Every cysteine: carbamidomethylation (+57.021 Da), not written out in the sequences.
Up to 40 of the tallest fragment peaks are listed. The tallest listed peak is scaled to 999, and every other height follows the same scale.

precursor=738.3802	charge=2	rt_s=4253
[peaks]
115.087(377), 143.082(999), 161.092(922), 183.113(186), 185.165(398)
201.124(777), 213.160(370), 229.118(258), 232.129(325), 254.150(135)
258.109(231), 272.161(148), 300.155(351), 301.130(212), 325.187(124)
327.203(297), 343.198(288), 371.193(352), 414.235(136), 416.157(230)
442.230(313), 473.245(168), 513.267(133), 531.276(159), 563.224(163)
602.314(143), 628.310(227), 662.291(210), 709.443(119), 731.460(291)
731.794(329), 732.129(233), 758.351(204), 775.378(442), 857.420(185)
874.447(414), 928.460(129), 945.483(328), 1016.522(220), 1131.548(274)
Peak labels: 161.092 is y2 | 232.129 is y3 | 531.276 is y6 | 602.314 is y7 | 213.160 is b2 | 327.203 is b3 | 628.310 is b5 | 775.378 is b6 | 874.447 is b7 | 945.483 is b8 | 1016.522 is b9 | 1131.548 is b10 | 143.082 is y2-H2O | 758.351 is b6-NH3 | 857.420 is b7-NH3 | 928.460 is b8-NH3 | 185.165 is a2 | 201.124 is N(deam)L-CO internal | 229.118 is N(deam)L internal | 258.109 is AAN(deam) internal | 300.155 is AN(deam)L internal | 301.130 is NW internal | 371.193 is AAN(deam)L internal | 416.157 is NWD internal | 563.224 is NWDF internal
Sequences that fit:
1. LVNWDFVAAN(deam)LAAA: 99%
Modified residues: deamidation on N10
Molecular formula: C69H102N16O20
Calculated monoisotopic mass: 1474.7456 Da
Error: +0.1 ppm
Share of listed intensity explained: 73%
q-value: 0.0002
Protein match: Superoxide dismutase [Fe] (sodB, P77968)
Taxon: Synechocystis sp.
Measured neutral mass: 1474.746 Da
Stretches of unproven order: L1-V2, W4-D5

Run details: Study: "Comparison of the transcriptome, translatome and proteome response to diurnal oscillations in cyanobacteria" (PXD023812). The sample analysed here came from Synechocystis sp. PCC 6803 substr. GT-I. Sample conditions: strain: PCC 6803 substrain GT-I; material: cells; medium: BG-11; setting: turbidostat photobioreactor, artificial day-night light regime, 7% CO2. Enzyme used for proteolysis: trypsin. The measurements used Q Exactive HF as the mass spectrometer and HCD for fragmentation.